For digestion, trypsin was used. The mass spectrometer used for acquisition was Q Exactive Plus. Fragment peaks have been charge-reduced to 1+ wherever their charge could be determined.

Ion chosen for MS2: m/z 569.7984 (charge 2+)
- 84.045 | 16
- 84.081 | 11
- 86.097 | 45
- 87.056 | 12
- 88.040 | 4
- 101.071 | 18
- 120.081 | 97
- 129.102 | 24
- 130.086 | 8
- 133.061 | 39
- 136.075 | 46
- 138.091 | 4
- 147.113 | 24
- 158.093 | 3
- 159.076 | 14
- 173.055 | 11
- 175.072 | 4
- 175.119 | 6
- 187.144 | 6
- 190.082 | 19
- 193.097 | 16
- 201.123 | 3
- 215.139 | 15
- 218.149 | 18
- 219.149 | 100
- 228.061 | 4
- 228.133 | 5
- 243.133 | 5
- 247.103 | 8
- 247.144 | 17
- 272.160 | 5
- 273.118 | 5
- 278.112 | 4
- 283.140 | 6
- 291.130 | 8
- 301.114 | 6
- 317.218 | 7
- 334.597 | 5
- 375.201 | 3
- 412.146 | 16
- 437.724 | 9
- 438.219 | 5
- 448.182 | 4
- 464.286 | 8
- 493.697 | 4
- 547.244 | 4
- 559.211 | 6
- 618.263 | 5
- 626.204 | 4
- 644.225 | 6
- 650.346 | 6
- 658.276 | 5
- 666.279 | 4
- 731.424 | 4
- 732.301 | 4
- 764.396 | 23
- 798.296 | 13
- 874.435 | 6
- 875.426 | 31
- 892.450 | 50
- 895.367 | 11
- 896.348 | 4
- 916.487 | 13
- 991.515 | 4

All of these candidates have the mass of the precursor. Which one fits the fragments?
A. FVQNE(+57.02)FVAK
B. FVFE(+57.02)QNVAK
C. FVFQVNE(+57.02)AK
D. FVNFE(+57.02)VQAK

A, peptide FVQNE(+57.02)FVAK.

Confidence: 90%
Explained peaks:
- 219.15: a2+
- 120.08: imm F
- 892.45: y7+
- 875.43: y7-NH3+
- 147.11: y1+
- 129.10: y1-H2O+
- 764.40: y6+
- 101.07: imm Q
- 218.15: y2+
- 247.14: b2+
- 84.05: imm Q-NH3
- 87.06: imm N
- 84.08: imm K-NH3
- 437.72: y7-H2O++
- 130.09: y1-NH3+
- 464.29: y4+
- 317.22: y3+
- 874.44: y7-H2O+
- 301.11: int NE(+57.02)
- 650.35: y5+
- 273.12: int NE(+57.02)-CO
- 438.22: y7-NH3++
- 658.28: b5-NH3+
- 228.13: int VQ
- 448.18: int NE(+57.02)F
- 991.52: y8+
- 201.12: y2-NH3+
- 375.20: b3+